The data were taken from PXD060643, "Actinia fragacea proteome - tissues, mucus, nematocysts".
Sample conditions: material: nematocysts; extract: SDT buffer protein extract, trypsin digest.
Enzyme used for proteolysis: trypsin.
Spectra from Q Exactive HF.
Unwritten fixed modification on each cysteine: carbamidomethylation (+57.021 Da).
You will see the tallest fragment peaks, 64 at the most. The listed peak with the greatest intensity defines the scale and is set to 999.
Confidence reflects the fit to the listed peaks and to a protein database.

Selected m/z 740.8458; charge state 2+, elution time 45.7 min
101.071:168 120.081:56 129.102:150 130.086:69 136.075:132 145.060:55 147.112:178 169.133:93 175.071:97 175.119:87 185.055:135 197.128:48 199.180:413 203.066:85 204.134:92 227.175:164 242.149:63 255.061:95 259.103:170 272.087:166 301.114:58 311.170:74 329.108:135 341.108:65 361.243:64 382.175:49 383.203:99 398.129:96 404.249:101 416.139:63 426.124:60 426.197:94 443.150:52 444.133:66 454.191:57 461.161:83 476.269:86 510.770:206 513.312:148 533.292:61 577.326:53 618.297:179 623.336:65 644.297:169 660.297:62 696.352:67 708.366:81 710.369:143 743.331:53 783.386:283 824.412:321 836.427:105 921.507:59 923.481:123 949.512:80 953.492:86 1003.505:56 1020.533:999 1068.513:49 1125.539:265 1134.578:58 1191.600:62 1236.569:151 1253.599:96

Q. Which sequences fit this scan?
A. DSSGNPVNSFDTIK (very high)

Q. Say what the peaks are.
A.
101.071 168 unassigned
120.081 56 Imm-F
129.102 150 y1-H2O
130.086 69 y1-NH3
136.075 132 unassigned
145.060 55 int(SG)
147.112 178 y1
169.133 93 int(PV-CO)
175.071 97 a2
175.119 87 unassigned
185.055 135 b2-H2O
197.128 48 int(PV)
199.180 413 unassigned
203.066 85 b2
204.134 92 unassigned
227.175 164 unassigned
242.149 63 unassigned
255.061 95 unassigned
259.103 170 int(SGN)
272.087 166 b3-H2O
301.114 58 unassigned
311.170 74 int(NPV)
329.108 135 b4-H2O
341.108 65 unassigned
361.243 64 y3
382.175 49 unassigned
383.203 99 unassigned
398.129 96 unassigned
404.249 101 unassigned
416.139 63 unassigned
426.124 60 unassigned
426.197 94 unassigned
443.150 52 b5-H2O
444.133 66 b5-NH3
454.191 57 unassigned
461.161 83 b5
476.269 86 y4
510.770 206 y9++
513.312 148 unassigned
533.292 61 unassigned
577.326 53 unassigned
618.297 179 unassigned
623.336 65 y5
644.297 169 unassigned
660.297 62 int(PVNSFD)
696.352 67 unassigned
708.366 81 unassigned
710.369 143 y6
743.331 53 unassigned
783.386 283 unassigned
824.412 321 y7
836.427 105 unassigned
921.507 59 unassigned
923.481 123 y8
949.512 80 unassigned
953.492 86 unassigned
1003.505 56 y9-NH3
1020.533 999 y9
1068.513 49 unassigned
1125.539 265 unassigned
1134.578 58 y10
1191.600 62 y11
1236.569 151 unassigned
1253.599 96 unassigned

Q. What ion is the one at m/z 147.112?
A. m/z 147.112 is due to y1, that is, the last residue (K), charge 1+.

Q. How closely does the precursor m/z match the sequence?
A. The deviation from the calculated m/z of 740.8494 is -4.8 ppm.

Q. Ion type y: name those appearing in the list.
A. y1, y3, y4, y5, y6, y7, y8, y9, y10 and y11.